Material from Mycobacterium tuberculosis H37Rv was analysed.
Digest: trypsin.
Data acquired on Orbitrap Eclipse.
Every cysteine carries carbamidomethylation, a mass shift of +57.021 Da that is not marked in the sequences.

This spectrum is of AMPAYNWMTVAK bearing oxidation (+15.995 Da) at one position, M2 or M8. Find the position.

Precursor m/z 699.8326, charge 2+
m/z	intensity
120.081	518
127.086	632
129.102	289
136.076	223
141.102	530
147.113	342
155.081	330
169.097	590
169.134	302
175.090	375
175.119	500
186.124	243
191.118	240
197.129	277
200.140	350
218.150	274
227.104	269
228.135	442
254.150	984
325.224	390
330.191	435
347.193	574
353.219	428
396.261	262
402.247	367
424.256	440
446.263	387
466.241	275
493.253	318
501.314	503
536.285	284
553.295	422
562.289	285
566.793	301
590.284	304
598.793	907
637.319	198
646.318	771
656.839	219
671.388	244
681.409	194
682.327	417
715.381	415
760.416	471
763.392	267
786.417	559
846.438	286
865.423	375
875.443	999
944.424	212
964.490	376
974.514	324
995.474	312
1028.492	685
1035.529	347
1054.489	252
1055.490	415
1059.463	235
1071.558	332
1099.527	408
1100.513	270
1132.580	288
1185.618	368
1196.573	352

Looking at y10++ at 598.793, y8 at 1028.492 and y9 at 1099.527, the match is with M8, not with M2. The location is M8: AMPAYNWM(+15.99)TVAK.

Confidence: 0.99
Annotation:
147.113: y1
218.150: y2
865.423: y7
1028.492: y8
1099.527: y9
1196.573: y10
598.793: y10++
129.102: y1-H2O
200.140: y2-H2O
964.490: y8-CH4SO
1035.529: y9-CH4SO
1132.580: y10-CH4SO
566.793: y10-CH4SO++
590.284: y10-NH3++
175.090: a2
136.076: immonium Y
Likely interfering peptide: APVFTAGAAPSGPVDCVVQVR, 3+, precursor 700.03. Ions: b2 169.097, y1 175.119, y3 402.247, y4 501.314, b8 715.381, y6 760.416, b9 786.417, y7 875.443, y8 974.514, y9 1071.558